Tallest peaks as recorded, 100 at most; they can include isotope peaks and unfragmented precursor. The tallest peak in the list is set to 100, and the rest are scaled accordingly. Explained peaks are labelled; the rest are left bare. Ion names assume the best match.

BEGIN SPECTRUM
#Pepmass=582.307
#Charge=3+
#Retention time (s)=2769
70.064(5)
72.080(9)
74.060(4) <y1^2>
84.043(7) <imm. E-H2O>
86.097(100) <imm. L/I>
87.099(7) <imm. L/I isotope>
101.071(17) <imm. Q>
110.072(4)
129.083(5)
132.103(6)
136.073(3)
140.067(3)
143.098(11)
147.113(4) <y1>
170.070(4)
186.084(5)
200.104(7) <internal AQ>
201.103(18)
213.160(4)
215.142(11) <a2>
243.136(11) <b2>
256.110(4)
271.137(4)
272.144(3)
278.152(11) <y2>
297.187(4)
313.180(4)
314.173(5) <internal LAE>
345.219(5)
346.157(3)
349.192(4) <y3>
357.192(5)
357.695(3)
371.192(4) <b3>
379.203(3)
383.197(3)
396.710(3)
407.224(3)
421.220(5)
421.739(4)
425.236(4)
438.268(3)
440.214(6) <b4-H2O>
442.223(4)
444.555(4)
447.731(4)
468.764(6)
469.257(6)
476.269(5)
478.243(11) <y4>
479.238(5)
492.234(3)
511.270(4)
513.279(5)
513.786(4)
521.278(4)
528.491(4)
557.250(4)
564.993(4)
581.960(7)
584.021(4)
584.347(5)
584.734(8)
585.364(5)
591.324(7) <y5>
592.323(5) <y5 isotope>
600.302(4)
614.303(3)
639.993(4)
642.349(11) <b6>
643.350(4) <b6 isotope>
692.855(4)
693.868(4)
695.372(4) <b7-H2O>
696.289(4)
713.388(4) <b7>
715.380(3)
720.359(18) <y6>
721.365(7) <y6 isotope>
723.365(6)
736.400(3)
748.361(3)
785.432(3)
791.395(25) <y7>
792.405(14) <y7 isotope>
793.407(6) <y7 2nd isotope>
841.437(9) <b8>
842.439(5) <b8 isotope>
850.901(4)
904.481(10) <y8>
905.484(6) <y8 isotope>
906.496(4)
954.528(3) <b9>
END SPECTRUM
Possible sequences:
* LEQSLAAQLAELEAMK 99%
Cleavages seen: 12 of 15 | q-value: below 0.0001 | Source protein: Transcriptional regulator MvaT, P16 subunit (PP_3693, Q88GM8) | Protein positions: 10-25 | Taxon: Pseudomonas putida | Observed mass: 1743.899 Da | Order not fixed by the main ion series: L1-E2, S4-A6

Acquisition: In terms of species, the sample is from Pseudomonas putida KT2440. Conditions of this sample: strain: KT2440; material: cell pellet; time: 10 hours. Protease used: trypsin. Data acquired on 6550 iFunnel Q-TOF LC/MS.